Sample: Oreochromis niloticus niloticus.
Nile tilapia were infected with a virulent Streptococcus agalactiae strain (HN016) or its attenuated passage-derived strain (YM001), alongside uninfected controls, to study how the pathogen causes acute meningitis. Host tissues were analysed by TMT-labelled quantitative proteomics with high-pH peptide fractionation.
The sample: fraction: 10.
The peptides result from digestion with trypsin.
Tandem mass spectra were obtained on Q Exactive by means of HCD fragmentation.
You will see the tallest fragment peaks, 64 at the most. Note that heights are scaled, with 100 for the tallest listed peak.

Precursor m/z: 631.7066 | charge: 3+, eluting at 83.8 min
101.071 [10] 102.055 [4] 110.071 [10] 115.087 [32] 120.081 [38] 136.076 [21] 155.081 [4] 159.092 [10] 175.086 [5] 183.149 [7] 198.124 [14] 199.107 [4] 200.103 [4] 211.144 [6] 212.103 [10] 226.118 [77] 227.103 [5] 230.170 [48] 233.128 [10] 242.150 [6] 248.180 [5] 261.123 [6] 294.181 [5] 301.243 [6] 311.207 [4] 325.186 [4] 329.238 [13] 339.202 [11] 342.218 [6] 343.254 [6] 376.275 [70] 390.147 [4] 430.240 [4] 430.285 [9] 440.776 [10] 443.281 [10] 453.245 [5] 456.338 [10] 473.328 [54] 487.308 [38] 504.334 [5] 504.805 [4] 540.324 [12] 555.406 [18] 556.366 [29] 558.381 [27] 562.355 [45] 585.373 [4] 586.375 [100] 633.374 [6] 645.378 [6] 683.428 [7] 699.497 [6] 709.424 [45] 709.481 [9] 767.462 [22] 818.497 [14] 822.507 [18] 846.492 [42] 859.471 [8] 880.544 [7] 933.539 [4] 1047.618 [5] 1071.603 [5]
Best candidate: [+229.1629]-VTGVPYPQIFWK[+229.1629] - 99%
PTMs: a TMT 6/10/11-plex tag on the N-terminus and a TMT 6/10/11-plex tag on K12
Calculated mass: 1892.0966 Da
Mass error: +0.7 ppm
Bonds covered: 10 of 11
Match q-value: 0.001
From protein: Palladin (PALLD, A0A669DJK7)
Protein positions: 1383-1394
Taxon: Oreochromis niloticus
Observed mass: 1892.098 Da
Residues the ladder does not order: P7-Q8
Fragment annotation: 376.275 -> y1; 562.355 -> y2; 709.424 -> y3; 822.507 -> y4; 1047.618 -> y6; 329.238 -> b1; 430.285 -> b2; 487.308 -> b3; 586.375 -> b4; 683.428 -> b5; 846.492 -> b6; 1071.603 -> b8; 933.539 -> y5-NH3; 301.243 -> a1; 558.381 -> a4; 818.497 -> a6; 198.124 -> internal PQ-CO; 226.118 -> internal PQ; 233.128 -> internal PY-CO; 242.150 -> internal QI; 261.123 -> internal PY; 339.202 -> internal PQI; 101.071 -> imm Q; 120.081 -> imm F; 136.076 -> imm Y; 159.092 -> imm W; 230.170 -> intact tag